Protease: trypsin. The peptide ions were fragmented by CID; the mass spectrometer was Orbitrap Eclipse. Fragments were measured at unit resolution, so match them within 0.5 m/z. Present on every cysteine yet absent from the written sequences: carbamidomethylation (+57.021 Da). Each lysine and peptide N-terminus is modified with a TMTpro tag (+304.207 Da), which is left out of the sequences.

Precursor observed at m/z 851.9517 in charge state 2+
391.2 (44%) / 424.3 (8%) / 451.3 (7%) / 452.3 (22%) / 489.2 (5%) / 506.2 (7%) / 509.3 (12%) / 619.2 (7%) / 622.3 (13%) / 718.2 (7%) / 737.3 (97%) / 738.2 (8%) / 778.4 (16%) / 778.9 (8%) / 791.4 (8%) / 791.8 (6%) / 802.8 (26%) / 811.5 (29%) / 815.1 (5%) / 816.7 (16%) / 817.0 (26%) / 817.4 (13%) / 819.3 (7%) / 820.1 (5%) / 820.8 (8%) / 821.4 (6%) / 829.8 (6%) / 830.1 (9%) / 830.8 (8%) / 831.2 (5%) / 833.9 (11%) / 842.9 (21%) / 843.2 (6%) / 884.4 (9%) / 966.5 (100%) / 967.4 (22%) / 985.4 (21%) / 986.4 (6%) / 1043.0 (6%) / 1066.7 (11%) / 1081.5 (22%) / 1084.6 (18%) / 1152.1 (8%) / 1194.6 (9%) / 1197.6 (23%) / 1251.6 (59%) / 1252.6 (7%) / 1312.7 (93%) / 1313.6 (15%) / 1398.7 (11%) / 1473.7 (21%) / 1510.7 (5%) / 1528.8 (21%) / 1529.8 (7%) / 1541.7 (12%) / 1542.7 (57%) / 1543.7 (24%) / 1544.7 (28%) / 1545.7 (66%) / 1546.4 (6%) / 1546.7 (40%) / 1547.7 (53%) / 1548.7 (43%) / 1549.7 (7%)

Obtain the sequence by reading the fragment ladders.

The precursor sits at m/z 851.9517 with charge 2+, so the neutral mass is 1701.889 Da.

y fragments, read from the C-terminus, starting with one water and one proton (19.018):
y(n) 391.2: +372.2 = tentatively W + W
y(n) 506.2: +115.0 = D
y(n) 619.2: +113.0 = L/I
y(n) 718.2: +99.0 = V
y(n) 819.3: +101.1 = T
y(n) 966.5: +147.2 = F
y(n) 1081.5: +115.0 = D
y(n) 1194.6: +113.1 = L/I
y(n) 1251.6: +57.0 = G
From the final y ion to the full peptide (MH+): 451.3 = F with the terminal +304.21

b series | from N-terminus | start H+ (1.007):
b1 452.3: +451.3 = F with the terminal +304.21
b2 509.3: +57.0 = G
b3 622.3: +113.0 = L/I
b4 737.3: +115.0 = D
b5 884.4: +147.1 = F
b6 985.4: +101.0 = T
b7 1084.6: +99.2 = V
b8 1197.6: +113.0 = L/I
b9 1312.7: +115.1 = D
b11 1528.8: +216.1 = perhaps D + T, or E + S (order unknown)
Delta (MH+ - H2O - last b): 156.1 = R

Putting the steps together: FGLDFTVLD<216.1>R. This is not a full sequence. Leu and Ile weigh the same, so both are written L.

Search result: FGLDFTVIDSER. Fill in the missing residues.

216.1 = SE (calculated 216.075)
Total: 1701.890 Da calculated, 1701.889 Da from the precursor.

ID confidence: 0.99
Annotated peaks:
  391.2 y3
  506.2 y4
  619.2 y5
  718.2 y6
  819.3 y7
  966.5 y8
  1081.5 y9
  1194.6 y10
  1251.6 y11
  452.3 b1
  509.3 b2
  622.3 b3
  737.3 b4
  884.4 b5
  985.4 b6
  1084.6 b7
  1197.6 b8
  1312.7 b9
  1528.8 b11
  489.2 y4-NH3
  1066.7 b7-H2O
  1510.7 b11-H2O
  424.3 a1
  842.9 p-H2O²⁺
  738.2 b4 isotope
  967.4 y8 isotope
  986.4 b6 isotope
  1252.6 y11 isotope
  1313.6 b9 isotope
  1529.8 b11 isotope